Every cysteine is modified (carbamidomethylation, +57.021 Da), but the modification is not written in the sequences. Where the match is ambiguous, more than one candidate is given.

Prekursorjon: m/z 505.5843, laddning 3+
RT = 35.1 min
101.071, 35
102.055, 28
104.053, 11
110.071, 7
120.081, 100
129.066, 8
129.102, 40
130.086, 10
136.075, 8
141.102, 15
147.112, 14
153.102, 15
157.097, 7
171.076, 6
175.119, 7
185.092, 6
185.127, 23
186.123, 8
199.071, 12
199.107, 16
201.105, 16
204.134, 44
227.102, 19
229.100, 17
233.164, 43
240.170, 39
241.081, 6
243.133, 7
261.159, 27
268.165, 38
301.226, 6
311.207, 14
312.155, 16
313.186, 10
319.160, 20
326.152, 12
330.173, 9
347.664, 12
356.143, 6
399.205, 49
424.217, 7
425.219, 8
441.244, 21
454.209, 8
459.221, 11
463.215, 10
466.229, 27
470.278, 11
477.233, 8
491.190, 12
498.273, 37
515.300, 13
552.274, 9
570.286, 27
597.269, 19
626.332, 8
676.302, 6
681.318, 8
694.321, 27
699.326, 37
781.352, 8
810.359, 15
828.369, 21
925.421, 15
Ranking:
1. FLESLPEEEQQR(+10) 99%
PTMs: a heavy SILAC label on R12
Monoisotopic mass: 1513.7288 Da
Mass error: +1.5 ppm
Explained intensity: 41%
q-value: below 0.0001
Protein match: Nucleolar transcription factor 1 (UBTF, P17480)
Residues: 361-372
Observed mass: 1513.731 Da
Residues whose order the peaks leave open: F1-L2, E3-S4
Interpreted peaks: Imm-Q at 101.071; Imm-E at 102.055; Imm-F at 120.081; y2++ at 157.097; y1+ at 185.127; a2+ at 233.164; b2+ at 261.159; y2+ at 313.186; internal-PEE at 356.143; y3-NH3+ at 424.217; y3+ at 441.244; y7-H2O++ at 454.209; b4-H2O+ at 459.221; y7++ at 463.215; b4+ at 477.233; y4-H2O+ at 552.274; y4+ at 570.286; y5-H2O+ at 681.318; y5+ at 699.326; y6-H2O+ at 810.359; y6+ at 828.369; y7+ at 925.421

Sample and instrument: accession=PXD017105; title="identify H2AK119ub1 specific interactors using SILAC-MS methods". The sample is from Homo sapiens. The sample: strain: HEK293T; material: nuclear extract pull-down; extract: mononucleosome pull-down, in-gel digest; bait: H2AK119ub1 mononucleosome and unmodified H2A mononucleosome mixed. Protease: trypsin. The instrument was Q Exactive, and the fragmentation method was HCD.